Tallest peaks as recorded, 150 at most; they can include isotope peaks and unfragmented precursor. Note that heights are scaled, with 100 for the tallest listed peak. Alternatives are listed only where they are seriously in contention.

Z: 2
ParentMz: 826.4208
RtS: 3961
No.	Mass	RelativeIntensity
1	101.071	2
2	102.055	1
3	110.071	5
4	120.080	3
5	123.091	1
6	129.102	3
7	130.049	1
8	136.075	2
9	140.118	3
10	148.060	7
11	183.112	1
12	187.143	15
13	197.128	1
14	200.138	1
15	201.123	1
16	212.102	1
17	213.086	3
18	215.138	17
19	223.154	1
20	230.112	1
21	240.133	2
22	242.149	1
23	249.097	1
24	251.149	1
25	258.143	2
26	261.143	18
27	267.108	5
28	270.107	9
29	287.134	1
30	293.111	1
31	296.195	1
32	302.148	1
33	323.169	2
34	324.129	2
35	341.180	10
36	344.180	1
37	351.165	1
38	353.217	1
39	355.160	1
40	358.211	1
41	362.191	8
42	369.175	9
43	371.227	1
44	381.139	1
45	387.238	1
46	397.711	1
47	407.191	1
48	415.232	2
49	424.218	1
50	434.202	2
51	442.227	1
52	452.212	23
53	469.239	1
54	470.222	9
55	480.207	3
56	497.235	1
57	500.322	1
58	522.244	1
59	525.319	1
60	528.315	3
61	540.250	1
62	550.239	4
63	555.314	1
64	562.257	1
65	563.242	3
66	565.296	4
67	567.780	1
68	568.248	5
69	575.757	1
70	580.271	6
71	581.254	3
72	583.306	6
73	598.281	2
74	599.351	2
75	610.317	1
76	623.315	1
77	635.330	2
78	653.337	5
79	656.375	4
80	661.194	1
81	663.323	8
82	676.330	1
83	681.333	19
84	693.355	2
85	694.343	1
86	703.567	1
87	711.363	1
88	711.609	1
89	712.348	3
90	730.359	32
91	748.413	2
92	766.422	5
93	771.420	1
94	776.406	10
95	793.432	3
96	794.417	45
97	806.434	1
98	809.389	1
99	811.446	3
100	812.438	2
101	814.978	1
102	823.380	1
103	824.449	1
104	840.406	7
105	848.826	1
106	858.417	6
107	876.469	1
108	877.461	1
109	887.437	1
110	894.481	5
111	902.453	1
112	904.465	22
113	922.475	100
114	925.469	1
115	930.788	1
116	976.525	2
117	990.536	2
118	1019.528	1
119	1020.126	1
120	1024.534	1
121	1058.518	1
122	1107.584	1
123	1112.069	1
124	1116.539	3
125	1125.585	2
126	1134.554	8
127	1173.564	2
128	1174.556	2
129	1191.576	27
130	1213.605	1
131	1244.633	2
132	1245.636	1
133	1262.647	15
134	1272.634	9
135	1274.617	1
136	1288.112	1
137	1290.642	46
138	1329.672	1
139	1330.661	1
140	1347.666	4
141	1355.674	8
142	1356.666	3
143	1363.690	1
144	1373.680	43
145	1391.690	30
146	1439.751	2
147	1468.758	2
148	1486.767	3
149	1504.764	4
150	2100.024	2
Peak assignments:
immonium Q	101.071
a1	102.055
immonium H	110.071
immonium F	120.080
y1-H2O	130.049
y1	148.060
int. VT-H2O	183.112
int. TL-CO	187.143
int. TL-H2O	197.128
int. VT	201.123
int. PD	213.086
int. TL	215.138
int. GVT-H2O	240.133
int. IQ	242.149
b2-H2O	249.097
int. GVT	258.143
y2	261.143
b2	267.108
int. PDG	270.107
int. GPF	302.148
b3	324.129
y3-H2O	344.180
int. PFL	358.211
y3	362.191
int. PDGV	369.175
int. GVTL	371.227
b7^2+	397.711
int. GPFL	415.232
int. PDGVT	470.222
b5-H2O	550.239
b10^2+	567.780
b5	568.248
int. PDGVTL	583.306
int. PFLIQ	599.351
a6	653.337
b6-H2O	663.323
b6	681.333
y7-H2O	712.348
y7	730.359
a7	766.422
b7-H2O	776.406
b7	794.417
y8-H2O	840.406
y8	858.417
a8	894.481
b8-H2O	904.465
b8	922.475
b9	1019.528
b10-H2O	1116.539
b10	1134.554
b11-H2O	1173.564
b11	1191.576
a12	1262.647
b12-H2O	1272.634
b12	1290.642
a13	1363.690
b13-H2O	1373.680
b13	1391.690
b14-H2O	1486.767
b14	1504.764
Putative peptide: EHGPFLIQPDGVTLE - near certain, 99%
Mods: none | Molecular formula: C75H114N18O24 | Theoretical neutral mass: 1650.8253 Da | Intensity explained: 78% | Cleavages seen: 12 of 14

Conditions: Derived from Bos taurus. No protease step here; the peptides were measured undigested.